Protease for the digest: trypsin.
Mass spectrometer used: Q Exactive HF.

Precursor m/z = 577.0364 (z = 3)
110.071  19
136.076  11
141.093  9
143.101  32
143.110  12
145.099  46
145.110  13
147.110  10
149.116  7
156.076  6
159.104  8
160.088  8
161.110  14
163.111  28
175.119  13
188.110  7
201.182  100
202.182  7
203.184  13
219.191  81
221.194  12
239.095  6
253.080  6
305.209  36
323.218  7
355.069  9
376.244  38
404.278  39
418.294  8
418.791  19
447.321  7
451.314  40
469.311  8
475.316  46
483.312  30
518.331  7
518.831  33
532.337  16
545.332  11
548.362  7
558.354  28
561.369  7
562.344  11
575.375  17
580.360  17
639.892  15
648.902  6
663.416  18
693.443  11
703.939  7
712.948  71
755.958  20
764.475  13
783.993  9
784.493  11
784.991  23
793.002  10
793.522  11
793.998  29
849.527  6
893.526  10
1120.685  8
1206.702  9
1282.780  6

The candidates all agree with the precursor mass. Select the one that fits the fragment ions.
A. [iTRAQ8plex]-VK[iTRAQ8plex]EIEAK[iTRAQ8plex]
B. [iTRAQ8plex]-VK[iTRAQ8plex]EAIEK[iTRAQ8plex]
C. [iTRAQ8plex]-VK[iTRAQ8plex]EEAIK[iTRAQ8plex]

Option B: [iTRAQ8plex]-VK[iTRAQ8plex]EAIEK[iTRAQ8plex]. Ion matches (b and y): 8 for A, 12 for B and 8 for C.

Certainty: very strong, 99%
Labelled peaks: 305.209 = cleaved tag | 404.278 = b1 | 418.791 = b2++ | 451.314 = y1 | 483.312 = b3++ | 518.831 = b4++ | 562.344 = y2-H2O | 575.375 = b5++ | 580.360 = y2 | 639.892 = b6++ | 663.416 = y6++ | 693.443 = y3 | 764.475 = y4 | 893.526 = y5